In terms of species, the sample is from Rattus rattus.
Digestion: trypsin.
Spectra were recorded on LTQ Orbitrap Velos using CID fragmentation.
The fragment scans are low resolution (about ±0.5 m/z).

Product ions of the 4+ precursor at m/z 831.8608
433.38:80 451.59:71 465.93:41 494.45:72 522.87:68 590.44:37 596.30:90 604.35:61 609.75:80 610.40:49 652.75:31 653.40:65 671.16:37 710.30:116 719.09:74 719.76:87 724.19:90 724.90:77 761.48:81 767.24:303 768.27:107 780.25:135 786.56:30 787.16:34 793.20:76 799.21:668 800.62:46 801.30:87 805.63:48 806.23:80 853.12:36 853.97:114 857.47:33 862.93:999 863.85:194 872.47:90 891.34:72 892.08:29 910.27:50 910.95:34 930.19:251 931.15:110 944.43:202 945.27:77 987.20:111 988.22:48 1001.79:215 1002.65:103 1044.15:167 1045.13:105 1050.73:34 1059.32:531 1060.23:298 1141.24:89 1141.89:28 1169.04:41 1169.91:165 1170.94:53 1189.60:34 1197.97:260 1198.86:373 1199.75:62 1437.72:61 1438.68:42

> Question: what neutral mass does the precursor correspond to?
Result 3323.414 Da; calc: (m/z − 1.00728) × 4.

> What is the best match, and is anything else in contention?
(itraq8)-GAYGGGYGGYDDYGGYNDGYGFGSDRFGR
Estimated probability: 99%

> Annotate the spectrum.
b3 596.30; y11 2+ 609.75; b5 710.30; y13 2+ 724.19; b6 767.24; b6 isotope 768.27; y21 3+ 780.25; y22 3+ 799.21; y14 2+ 806.23; y16 2+ 862.93; y24 3+ 872.47; b7 930.19; b7 isotope 931.15; y17 2+ 944.43; b8 987.20; b8 isotope 988.22; y18 2+ 1001.79; b9 1044.15; b9 isotope 1045.13; y19 2+ 1059.32; y20 2+ 1141.24; y21 2+ 1169.91; y22 2+ 1197.97

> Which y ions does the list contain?
y11, y13, y14, y16, y17, y18, y19, y20, y21, y22 and y24.

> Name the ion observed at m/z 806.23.
The ion y14 2+ accounts for m/z 806.23: the last 14 residues (YNDGYGFGSDRFGR), charge 2+.